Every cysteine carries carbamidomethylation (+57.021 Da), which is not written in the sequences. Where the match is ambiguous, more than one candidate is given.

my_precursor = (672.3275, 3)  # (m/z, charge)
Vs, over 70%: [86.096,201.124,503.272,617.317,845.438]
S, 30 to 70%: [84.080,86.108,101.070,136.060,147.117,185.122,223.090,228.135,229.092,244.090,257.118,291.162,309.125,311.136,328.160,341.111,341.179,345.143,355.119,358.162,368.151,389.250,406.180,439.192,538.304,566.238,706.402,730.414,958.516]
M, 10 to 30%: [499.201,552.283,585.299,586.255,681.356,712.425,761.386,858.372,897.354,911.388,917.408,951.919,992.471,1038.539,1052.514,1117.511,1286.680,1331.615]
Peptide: SEQQAQGADAAIDLNNELK - 90%
PTMs: none
Elemental formula: C82H135N25O34
Calculated monoisotopic mass: 2013.9603 Da
Mass error: +0.2 ppm
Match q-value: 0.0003
Measured neutral mass: 2013.961 Da
Explained peaks:
84.080  Imm-K-NH3
86.096  Imm-L/I
345.143  b(3)
617.317  y(5)
730.414  y(6)
845.438  y(7)
897.354  b(9)-H2O
958.516  y(8)
1286.680  y(12)

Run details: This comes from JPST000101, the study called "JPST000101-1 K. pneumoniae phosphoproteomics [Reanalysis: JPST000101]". Taxonomy: Klebsiella pneumoniae. Conditions of this sample: extract: phosphopeptide enrichment. Cleaved with trypsin. Instrument: TripleTOF 5600.